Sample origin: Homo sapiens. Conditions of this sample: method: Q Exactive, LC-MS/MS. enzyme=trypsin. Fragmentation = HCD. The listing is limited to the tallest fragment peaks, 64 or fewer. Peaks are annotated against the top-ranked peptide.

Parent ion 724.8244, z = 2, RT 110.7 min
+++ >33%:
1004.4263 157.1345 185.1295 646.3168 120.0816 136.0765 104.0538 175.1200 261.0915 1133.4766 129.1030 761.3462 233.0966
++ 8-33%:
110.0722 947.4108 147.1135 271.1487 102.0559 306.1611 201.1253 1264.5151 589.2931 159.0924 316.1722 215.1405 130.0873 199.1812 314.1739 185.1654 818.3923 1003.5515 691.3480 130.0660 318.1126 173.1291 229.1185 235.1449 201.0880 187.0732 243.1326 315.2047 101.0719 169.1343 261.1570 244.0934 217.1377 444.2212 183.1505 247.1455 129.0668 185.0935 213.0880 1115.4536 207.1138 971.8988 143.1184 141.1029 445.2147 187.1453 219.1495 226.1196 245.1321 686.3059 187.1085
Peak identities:
102.0559 → immonium E
104.0538 → immonium M
157.1345 → a2
159.0924 → immonium W
175.1200 → y1
185.1295 → b2
187.0732 → int(EG)
217.1377 → int(LM-CO)
233.0966 → int(ME-CO)
244.0934 → int(EGG)
245.1321 → int(LM)
261.0915 → int(ME)
306.1611 → y2
316.1722 → b3
318.1126 → int(MEG)
445.2147 → b4
589.2931 → y4
646.3168 → y5
761.3462 → y6
947.4108 → y8
1004.4263 → y9
1133.4766 → y10
1264.5151 → y11
Plausible peptides:
1. ALMEGGEN(deam)GPWMR - 99%
Chemical formula: C61H93N17O20S2; Calculated monoisotopic mass: 1447.6224 Da; Intensity explained: 56%; Backbone bonds with an ion: 9 of 12; Species: Homo sapiens; Measured neutral mass: 1447.634 Da